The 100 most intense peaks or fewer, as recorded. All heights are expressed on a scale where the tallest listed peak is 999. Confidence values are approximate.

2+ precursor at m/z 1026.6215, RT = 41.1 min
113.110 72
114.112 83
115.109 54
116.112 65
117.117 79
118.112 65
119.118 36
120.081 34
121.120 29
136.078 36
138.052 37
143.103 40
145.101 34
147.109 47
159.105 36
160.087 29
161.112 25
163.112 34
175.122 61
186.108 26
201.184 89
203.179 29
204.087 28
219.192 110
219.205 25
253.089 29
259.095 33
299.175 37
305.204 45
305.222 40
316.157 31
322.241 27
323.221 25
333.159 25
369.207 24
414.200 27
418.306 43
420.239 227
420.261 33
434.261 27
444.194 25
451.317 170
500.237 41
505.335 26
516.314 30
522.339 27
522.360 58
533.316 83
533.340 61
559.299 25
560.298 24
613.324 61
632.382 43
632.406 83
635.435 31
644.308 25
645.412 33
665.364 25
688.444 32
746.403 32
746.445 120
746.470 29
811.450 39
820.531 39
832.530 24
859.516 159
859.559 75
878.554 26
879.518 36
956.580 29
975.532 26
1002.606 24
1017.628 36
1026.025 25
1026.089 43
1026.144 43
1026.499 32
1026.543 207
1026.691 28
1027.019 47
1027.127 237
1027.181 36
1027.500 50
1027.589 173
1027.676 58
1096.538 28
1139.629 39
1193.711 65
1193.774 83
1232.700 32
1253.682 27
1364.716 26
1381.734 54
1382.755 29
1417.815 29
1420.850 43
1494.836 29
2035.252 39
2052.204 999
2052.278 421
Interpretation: [iTRAQ8plex]-DIVNLPYINAIAK[iTRAQ8plex] [99%]
Modifications: an iTRAQ 8-plex tag on the N-terminus and an iTRAQ 8-plex tag on K13
Elemental formula: C81[13C]14H158N22[15N]2O25
Calculated mass: 2051.2240 Da
Mass error: +2.1 ppm
Intensity explained: 27%
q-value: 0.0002
Measured neutral mass: 2051.228 Da
Order not fixed by the main ion series: Y7-I8, N9-A10
Assigned peaks:
ion	m/z
reporter ion	113.110
reporter ion	114.112
reporter ion	115.109
reporter ion	116.112
reporter ion	117.117
reporter ion	118.112
reporter ion	119.118
reporter ion	121.120
imm(Y)	136.078
b1	420.239
y1	451.317
a2	505.335
y2	522.360
b2	533.316
b3	632.382
y3	635.435
b4	746.445
y5	820.531
b5	859.516
b6	956.580
precursor-H2O²⁺	1017.628
y8	1193.711
b8	1232.700
b10	1417.815
y10	1420.850

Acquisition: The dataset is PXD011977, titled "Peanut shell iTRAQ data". The sample was obtained from Arachis hypogaea. The sample: run type: fraction series; material: shell; extract: high-pH reversed-phase peptide fraction; itraq channels: mixed treatment conditions. The peptides result from digestion with trypsin. Acquisition was done on TripleTOF 5600.